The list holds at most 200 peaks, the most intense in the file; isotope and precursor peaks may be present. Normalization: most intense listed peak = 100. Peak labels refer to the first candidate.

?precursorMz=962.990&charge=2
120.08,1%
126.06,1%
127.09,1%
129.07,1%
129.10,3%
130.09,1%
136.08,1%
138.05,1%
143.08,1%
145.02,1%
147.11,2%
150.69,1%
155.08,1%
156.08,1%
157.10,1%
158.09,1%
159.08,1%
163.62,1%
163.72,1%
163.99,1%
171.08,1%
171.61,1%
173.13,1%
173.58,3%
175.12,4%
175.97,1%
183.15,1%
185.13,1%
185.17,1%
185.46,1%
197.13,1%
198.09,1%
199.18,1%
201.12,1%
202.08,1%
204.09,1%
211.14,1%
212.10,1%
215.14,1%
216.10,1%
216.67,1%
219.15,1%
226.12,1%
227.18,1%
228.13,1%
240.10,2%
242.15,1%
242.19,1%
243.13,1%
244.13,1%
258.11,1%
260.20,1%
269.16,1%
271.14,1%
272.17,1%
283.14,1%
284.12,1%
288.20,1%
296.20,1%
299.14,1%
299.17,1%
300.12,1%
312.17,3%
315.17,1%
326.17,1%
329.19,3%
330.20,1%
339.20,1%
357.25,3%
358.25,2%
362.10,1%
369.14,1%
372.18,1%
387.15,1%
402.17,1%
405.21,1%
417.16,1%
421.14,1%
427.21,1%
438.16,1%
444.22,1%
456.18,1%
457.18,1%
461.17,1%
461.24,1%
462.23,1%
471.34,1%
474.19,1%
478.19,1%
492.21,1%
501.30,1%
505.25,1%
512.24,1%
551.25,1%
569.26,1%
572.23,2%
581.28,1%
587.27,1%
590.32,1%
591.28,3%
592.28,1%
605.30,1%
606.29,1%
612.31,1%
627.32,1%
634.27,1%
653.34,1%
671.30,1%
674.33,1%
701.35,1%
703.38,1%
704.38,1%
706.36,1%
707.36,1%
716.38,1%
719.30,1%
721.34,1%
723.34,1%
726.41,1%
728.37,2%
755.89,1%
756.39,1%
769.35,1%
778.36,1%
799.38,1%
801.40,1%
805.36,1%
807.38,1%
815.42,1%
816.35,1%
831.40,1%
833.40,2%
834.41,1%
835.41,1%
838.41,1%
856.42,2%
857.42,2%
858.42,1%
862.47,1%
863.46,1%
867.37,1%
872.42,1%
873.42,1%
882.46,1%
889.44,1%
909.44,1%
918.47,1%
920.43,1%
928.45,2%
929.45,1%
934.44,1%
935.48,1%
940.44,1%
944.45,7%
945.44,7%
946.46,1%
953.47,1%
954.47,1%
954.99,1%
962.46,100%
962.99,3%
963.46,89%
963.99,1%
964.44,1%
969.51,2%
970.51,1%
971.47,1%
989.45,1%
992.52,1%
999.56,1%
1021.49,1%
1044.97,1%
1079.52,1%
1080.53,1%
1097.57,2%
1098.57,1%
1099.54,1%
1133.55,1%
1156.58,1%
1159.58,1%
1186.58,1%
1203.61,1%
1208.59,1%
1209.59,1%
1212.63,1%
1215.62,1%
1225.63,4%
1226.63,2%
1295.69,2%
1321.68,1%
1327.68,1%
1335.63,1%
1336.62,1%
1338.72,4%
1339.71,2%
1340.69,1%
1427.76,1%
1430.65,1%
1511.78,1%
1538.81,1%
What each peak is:
175.12  y1
427.21  y3
627.32  y5
728.37  y6
856.42  y7
969.51  y8
1097.57  y9
1225.63  y10
1338.72  y11
726.41  y12(2+)
1538.81  y13
258.11  b2
387.15  b3
474.19  b4
587.27  b5
158.09  y1-NH3
838.41  y7-H2O
1080.53  y9-NH3
1208.59  y10-NH3
1321.68  y11-NH3
240.10  b2-H2O
369.14  b3-H2O
456.18  b4-H2O
569.26  b5-H2O
954.47  precursor-NH3(2+)
962.99  precursor(2+)
457.18  b4-H2O+i
857.42  y7+i
858.42  y7+2i
970.51  y8+i
1098.57  y9+i
1209.59  y10-NH3+i
1226.63  y10+i
1339.71  y11+i
Leading candidate: EQESIIQQLQTSLHDR
Estimated probability: 0.99
Modifications: none | Elemental formula: C80H133N25O30 | Calculated monoisotopic mass: 1923.9650 Da | Matched intensity: 13% | Cleavages seen: 12 of 15 | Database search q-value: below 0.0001 | From protein: Myomegalin (Pde4dip, Q80YT7) | Position in protein: 575-590

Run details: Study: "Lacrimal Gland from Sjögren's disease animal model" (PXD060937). The sample under study is from Mus musculus. Sample conditions: material: lacrimal gland; strain: NOR/LtJ (NOD-derived); health: Sjögren's disease model (dry eye); time: 38 weeks of age; extract: urea lysate, S-Trap tryptic digest. The proteins underwent trypsin digestion. Note that the data were acquired on Orbitrap Fusion ETD with HCD fragmentation.